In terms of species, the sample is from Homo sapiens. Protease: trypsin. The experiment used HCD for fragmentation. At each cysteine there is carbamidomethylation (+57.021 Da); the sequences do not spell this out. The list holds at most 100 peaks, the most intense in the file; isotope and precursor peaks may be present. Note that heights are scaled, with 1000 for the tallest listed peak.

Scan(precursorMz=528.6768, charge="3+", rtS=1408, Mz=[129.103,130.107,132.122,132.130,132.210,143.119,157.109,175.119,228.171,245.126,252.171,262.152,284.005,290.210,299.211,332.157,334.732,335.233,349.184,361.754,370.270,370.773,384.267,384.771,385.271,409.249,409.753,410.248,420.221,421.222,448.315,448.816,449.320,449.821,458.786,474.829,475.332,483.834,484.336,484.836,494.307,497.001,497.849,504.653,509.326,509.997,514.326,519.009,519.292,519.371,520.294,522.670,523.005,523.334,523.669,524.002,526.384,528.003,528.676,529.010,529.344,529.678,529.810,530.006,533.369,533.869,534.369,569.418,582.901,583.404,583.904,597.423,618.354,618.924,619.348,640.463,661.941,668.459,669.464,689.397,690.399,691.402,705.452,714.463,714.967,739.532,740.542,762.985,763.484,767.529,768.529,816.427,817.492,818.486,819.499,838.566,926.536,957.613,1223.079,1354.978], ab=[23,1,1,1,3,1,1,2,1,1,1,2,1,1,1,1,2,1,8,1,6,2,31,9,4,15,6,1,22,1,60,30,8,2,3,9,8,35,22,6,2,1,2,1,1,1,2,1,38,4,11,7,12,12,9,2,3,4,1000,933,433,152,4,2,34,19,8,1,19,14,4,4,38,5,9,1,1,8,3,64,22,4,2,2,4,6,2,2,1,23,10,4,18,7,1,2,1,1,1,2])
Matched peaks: 175.119 y1, 262.152 y2, 349.184 y3, 420.221 y4, 519.292 y5, 618.354 y6, 689.397 y7, 817.492 y8, 409.249 y8(2+), 458.786 y9(2+), 494.307 y10(2+), 714.463 y14(2+), 526.384 b4, 597.423 b5, 299.211 b5(2+), 668.459 b6, 334.732 b6(2+), 767.529 b7, 384.267 b7(2+), 448.315 b8(2+), 483.834 b9(2+), 533.369 b10(2+), 582.901 b11(2+), 661.941 b13(2+), 705.452 b14(2+), 157.109 y1-H2O, 245.126 y2-NH3, 332.157 y3-NH3, 290.210 b5-H2O(2+), 474.829 b9-H2O(2+), 640.463 a6, 739.532 a7, 522.670 prec-H2O(3+), 523.005 prec-NH3(3+), 528.676 prec(3+), 228.171 internal VK, 335.233 b6(2+) isotope, 384.771 b7(2+) isotope, 385.271 b7(2+) 2nd isotope, 409.753 y8(2+) isotope, 421.222 y4 isotope, 448.816 b8(2+) isotope, 449.320 b8(2+) 2nd isotope, 449.821 b8(2+) 3rd isotope, 475.332 b9-H2O(2+) isotope, 484.336 b9(2+) isotope, 484.836 b9(2+) 2nd isotope, 520.294 y5 isotope, 523.334 prec-NH3(3+) isotope, 523.669 prec-NH3(3+) 2nd isotope, 524.002 prec-NH3(3+) 3rd isotope, 529.010 prec(3+) isotope, 529.344 prec(3+) 2nd isotope, 529.678 prec(3+) 3rd isotope, 533.869 b10(2+) isotope, 534.369 b10(2+) 2nd isotope, 583.404 b11(2+) isotope, 583.904 b11(2+) 2nd isotope, 669.464 b6 isotope, 690.399 y7 isotope, 691.402 y7 2nd isotope, 714.967 y14(2+) isotope, 740.542 a7 isotope, 768.529 b7 isotope
Hits:
* RKLKAAVKAVVASSR, 99%
Elemental formula: C69H130N24O18; Precursor mass error: +5.7 ppm; Protein match: Calcium/calmodulin-dependent protein kinase type IV (CAMK4, Q16566); Residues: 324-338; Residues the ladder does not order: K2-K4